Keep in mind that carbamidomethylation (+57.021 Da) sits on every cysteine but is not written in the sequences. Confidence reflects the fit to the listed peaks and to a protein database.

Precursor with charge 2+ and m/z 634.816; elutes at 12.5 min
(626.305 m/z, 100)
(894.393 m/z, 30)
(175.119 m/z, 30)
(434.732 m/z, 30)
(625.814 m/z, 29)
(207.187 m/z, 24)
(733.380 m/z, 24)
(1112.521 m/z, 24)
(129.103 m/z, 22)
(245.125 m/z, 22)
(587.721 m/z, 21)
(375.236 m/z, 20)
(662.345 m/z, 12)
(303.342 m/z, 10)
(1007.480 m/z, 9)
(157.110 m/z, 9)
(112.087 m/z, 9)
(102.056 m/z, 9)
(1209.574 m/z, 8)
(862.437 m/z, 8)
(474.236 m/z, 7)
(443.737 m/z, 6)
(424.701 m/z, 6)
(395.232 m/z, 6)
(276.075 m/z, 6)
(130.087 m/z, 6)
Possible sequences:
1. RSYEAGTEISR: secure
Calculated monoisotopic mass: 1267.6157 Da
Intensity explained: 69%
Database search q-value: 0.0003
Source protein: Gamma-butyrobetaine dioxygenase (BBOX1, O75936)
Position in protein: 350-360
Protein's organism: Homo sapiens
Neutral mass: 1267.617 Da
Peak identities:
- y1+, 175.119
- y3+, 375.236
- y6+, 662.345
- y7+, 733.380
- y8+, 862.437
- y10+, 1112.521
- b8+, 894.393
- b9+, 1007.480
- y1-H2O+, 157.110
- y2-NH3+, 245.125
- parent-H2O++, 625.814
- parent-NH3++, 626.305
- immonium E, 102.056
- immonium R-NH3, 112.087

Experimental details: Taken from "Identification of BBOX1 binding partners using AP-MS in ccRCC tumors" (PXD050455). Source organism: Homo sapiens. The sample: material: cell-derived xenograft tumor; extract: HA-agarose immunoprecipitate, tryptic digest. Proteolytic enzyme: trypsin. For these measurements the instrument was Q Exactive HF and fragmentation was done by HCD.